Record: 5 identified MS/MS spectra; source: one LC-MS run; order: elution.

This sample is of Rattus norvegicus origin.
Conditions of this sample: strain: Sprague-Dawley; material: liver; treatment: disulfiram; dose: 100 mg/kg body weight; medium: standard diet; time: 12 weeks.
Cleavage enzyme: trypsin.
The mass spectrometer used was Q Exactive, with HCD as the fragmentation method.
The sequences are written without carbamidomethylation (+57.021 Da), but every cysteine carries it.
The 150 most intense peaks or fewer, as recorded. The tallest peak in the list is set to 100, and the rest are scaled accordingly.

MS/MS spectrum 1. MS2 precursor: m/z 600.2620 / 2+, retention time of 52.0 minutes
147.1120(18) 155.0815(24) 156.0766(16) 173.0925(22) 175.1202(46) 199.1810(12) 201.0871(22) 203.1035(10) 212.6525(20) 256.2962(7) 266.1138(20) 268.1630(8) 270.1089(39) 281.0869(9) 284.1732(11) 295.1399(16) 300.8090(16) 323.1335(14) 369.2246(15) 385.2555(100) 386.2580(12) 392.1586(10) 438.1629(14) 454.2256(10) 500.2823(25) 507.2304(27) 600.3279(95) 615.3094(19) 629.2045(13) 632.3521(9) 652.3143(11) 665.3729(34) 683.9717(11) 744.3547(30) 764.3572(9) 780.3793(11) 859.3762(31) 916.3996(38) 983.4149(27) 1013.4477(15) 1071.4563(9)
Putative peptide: EGPGDEDDPLR
Confidence: 0.99
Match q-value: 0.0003
Residues the ladder does not order: E1-G2, P9-L10
Fragment assignments: y(3)+ (385.2555); y(1)+ (175.1202); internal PGD (270.1089); y(8)+ (916.3996); y(7)+ (859.3762); y(6)+ (744.3547); y(9)++ (507.2304); y(4)+ (500.2823); internal GP (155.0815); b(3)-H2O+ (266.1138); y(5)+ (615.3094); y(9)+ (1013.4477); b(5)-H2O+ (438.1629); b(4)-H2O+ (323.1335); internal PGDEDD (629.2045); y(3)+ iso1 (386.2580)

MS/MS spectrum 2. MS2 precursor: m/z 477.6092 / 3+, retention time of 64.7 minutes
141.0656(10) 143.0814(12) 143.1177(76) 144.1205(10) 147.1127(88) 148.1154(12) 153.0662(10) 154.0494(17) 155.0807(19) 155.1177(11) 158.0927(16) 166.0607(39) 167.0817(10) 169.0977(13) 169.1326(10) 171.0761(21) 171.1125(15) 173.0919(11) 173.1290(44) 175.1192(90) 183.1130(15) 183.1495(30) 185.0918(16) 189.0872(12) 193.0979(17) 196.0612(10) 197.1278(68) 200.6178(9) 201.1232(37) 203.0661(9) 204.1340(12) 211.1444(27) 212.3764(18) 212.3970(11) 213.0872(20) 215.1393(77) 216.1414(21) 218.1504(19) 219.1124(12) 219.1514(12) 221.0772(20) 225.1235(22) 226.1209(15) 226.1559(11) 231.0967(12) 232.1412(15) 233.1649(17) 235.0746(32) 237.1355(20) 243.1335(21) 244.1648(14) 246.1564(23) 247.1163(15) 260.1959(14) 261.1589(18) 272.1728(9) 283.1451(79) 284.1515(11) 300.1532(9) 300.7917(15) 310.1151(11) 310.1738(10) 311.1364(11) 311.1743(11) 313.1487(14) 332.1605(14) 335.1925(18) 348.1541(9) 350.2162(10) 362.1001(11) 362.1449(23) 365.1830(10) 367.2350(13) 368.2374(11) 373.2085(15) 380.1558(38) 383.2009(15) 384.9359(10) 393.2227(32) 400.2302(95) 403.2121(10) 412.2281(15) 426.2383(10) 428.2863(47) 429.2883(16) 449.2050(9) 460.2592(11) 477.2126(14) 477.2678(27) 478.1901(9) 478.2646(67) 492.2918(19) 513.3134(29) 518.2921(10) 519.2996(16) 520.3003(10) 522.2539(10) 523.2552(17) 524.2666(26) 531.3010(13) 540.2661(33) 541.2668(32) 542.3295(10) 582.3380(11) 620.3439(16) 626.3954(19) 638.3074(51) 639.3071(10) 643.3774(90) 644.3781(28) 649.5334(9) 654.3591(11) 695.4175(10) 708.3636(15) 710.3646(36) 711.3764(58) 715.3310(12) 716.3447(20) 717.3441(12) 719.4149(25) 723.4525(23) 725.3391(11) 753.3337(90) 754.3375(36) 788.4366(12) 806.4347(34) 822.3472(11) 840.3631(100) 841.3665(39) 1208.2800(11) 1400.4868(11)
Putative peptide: HKELEAPLIPQR
Confidence: 0.90
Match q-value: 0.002
Protein's organism: Rattus norvegicus
Residues the ladder does not order: H1-A6, P10-Q11
Fragment assignments: y(3)+ (400.2302); y(1)+ (175.1192); y(4)+ (513.3134); y(6)+ (723.4525); y(5)+ (626.3954); y(1)-NH3+ (158.0927); b(11)-NH3++ (620.3439); y(3)-NH3+ (383.2009); b(6)+ (708.3636); b(7)++ (403.2121); y(3)++ (200.6178)
Probable second peptide in the scan: LSDNMFAR/2 at m/z 477.23, with b(2)+ (201.1232); y(2)+ (246.1564); y(3)+ (393.2227); y(4)+ (524.2666); y(5)+ (638.3074); y(6)+ (753.3337); y(7)+ (840.3631)

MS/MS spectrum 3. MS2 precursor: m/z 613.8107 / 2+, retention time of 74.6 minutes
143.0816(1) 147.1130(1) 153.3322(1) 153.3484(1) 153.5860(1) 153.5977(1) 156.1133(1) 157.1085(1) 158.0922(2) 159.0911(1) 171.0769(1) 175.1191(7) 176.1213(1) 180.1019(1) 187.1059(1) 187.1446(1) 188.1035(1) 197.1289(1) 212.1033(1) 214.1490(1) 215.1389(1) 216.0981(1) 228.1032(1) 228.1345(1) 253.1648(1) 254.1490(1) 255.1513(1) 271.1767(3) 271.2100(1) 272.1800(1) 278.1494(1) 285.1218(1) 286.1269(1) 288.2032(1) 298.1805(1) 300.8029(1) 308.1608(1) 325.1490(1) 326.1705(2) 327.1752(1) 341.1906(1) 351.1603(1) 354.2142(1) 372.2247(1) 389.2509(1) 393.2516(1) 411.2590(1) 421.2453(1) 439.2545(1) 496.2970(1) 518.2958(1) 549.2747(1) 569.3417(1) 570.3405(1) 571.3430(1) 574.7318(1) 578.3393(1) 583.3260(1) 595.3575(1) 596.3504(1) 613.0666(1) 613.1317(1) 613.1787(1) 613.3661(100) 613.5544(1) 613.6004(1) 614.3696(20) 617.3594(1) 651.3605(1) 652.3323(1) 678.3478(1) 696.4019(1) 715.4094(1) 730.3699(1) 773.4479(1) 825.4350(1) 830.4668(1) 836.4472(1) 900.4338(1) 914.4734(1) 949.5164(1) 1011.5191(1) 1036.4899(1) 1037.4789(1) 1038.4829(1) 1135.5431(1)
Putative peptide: NTWEILEHGK
Confidence: 0.90
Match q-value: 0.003
Protein's organism: Rattus norvegicus
Residues the ladder does not order: N1-T2, L6-E7, H8-G9
Fragment assignments: immonium W (159.0911); y(3)+ (341.1906); y(8)+ (1011.5191); y(7)+ (825.4350); y(6)+ (696.4019); b(2)+ (216.0981); a(2)+ (188.1035); y(1)+ (147.1130); y(5)+ (583.3260); y(2)-NH3+ (187.1059)

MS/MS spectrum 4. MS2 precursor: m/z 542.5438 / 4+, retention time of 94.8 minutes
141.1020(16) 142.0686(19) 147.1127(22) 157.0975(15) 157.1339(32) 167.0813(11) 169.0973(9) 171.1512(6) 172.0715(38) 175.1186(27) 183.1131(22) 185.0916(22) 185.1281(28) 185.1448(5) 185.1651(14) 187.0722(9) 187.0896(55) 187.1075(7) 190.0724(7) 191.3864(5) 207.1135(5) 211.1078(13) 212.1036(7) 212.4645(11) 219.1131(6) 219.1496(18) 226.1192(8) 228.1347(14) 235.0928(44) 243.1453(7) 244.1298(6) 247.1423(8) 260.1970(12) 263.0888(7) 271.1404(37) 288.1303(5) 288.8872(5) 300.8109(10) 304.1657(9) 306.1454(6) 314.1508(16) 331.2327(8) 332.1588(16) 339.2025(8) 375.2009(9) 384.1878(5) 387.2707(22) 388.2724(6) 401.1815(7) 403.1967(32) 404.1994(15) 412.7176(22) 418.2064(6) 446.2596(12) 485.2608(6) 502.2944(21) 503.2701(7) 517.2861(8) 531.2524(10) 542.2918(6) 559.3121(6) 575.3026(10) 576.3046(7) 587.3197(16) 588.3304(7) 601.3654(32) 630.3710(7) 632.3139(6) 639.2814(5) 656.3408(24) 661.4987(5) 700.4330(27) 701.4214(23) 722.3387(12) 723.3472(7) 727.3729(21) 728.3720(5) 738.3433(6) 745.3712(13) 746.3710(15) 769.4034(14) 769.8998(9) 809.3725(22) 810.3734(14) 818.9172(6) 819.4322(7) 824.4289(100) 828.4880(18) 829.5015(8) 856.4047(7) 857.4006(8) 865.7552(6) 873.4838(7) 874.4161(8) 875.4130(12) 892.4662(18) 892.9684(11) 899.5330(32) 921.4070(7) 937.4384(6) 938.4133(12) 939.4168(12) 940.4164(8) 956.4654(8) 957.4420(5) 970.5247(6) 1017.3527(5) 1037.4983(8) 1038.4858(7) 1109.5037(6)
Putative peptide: INGVFVDKEEHAQVVDLVR
Confidence: 0.99
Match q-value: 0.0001
Protein's organism: Rattus norvegicus
Residues the ladder does not order: I1-N2, G3-V4, F5-V6, D7-K8, E9-H11, L17-V18
Fragment assignments: b(15)-H2O++ (824.4289); internal NGV (271.1404); y(8)+ (899.5330); y(5)+ (601.3654); y(1)+ (175.1186); y(6)+ (700.4330); y(3)+ (387.2707); b(7)-H2O+ (727.3729); y(4)+ (502.2944); y(15)++ (892.4662); y(7)+ (828.4880); y(13)++ (769.4034); b(2)+ (228.1347); b(2)-NH3+ (211.1078); y(15)++ iso1 (892.9684); y(13)++ iso1 (769.8998); internal GVF (304.1657); b(8)+ (873.4838); b(6)+ (630.3710); internal NGVF (418.2064); y(17)++ (970.5247); y(3)+ iso1 (388.2724); b(7)-H2O+ iso1 (728.3720)
Probable second peptide in the scan: IAPSFAVESM[Oxidation]EDALK/3 at m/z 541.94, with y(1)+ (147.1127); b(2)+ (185.1281); y(2)+ (260.1970); y(3)+ (331.2327); y(4)+ (446.2596); y(5)+ (575.3026); b(6)+ (587.3197); y(6)+ (722.3387); y(7)+ (809.3725); y(8)+ (938.4133)

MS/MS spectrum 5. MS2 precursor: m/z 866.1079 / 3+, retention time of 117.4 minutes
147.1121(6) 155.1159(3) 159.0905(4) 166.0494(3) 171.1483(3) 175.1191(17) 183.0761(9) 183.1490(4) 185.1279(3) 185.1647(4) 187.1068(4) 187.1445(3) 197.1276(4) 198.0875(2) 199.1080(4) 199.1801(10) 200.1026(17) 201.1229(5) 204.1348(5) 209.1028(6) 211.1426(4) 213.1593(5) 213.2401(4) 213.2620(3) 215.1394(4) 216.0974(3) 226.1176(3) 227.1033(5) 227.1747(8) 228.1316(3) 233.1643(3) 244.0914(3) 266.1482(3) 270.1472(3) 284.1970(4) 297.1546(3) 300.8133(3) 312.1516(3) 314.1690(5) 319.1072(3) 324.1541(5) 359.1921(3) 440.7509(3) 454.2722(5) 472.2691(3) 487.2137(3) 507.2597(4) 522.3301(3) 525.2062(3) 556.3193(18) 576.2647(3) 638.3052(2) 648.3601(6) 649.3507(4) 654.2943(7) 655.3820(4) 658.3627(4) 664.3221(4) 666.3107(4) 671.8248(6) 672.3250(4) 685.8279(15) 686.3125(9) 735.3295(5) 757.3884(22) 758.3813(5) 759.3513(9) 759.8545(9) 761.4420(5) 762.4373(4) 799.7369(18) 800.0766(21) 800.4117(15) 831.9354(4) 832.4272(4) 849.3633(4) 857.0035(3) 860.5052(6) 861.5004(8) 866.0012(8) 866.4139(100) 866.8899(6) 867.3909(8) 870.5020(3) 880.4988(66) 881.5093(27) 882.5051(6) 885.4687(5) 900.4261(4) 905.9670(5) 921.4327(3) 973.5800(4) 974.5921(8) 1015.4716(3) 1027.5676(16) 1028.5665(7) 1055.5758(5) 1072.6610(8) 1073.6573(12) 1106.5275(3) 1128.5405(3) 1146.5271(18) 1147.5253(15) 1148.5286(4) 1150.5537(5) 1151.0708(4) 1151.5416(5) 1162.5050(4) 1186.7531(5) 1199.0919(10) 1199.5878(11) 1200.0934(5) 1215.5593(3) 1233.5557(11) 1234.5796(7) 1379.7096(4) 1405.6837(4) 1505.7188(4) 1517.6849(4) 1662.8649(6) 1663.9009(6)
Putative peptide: AQPPEYTFPSVSGAHFPQVPGGAVR
Confidence: 0.90
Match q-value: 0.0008
Protein's organism: Rattus norvegicus
Residues the ladder does not order: A1-Q2, P4-Y6, T7-F8, P9-V11, S12-H15, P17-Q18, P20-V24
Fragment assignments: y(9)+ (880.4988); y(9)+ iso1 (881.5093); y(23)+++ iso1 (800.0766); y(23)+++ (799.7369); y(6)+ (556.3193); y(1)+ (175.1191); b(2)+ (200.1026); y(10)+ (1027.5676); y(23)+++ iso2 (800.4117); y(23)++ iso1 (1199.5878); y(23)++ (1199.0919); b(2)-NH3+ (183.0761); b(6)+ (686.3125); y(10)+ iso1 (1028.5665); y(17)+ (1662.8649); y(9)+ iso2 (882.5051); y(23)++ iso2 (1200.0934); internal PPEYTF (735.3295); internal PPE (324.1541); y(17)++ (831.9354); y(7)+ (655.3820); y(14)+ (1379.7096); internal SGA (216.0974); y(6)-NH3++ (270.1472); y(9)++ (440.7509); internal PPEY (487.2137); internal GAV (228.1316); b(3)+ (297.1546); internal SGA-H2O (198.0875)
Probable second peptide in the scan: LLGNM[Oxidation]IVIVLGHHLGK/2 at m/z 865.51, with y(1)+ (147.1121); y(2)+ (204.1348); b(2)+ (227.1747); b(3)+ (284.1970); y(4)+ (454.2722); y(7)+ (761.4420); y(8)+ (860.5052); y(10)+ (1072.6610)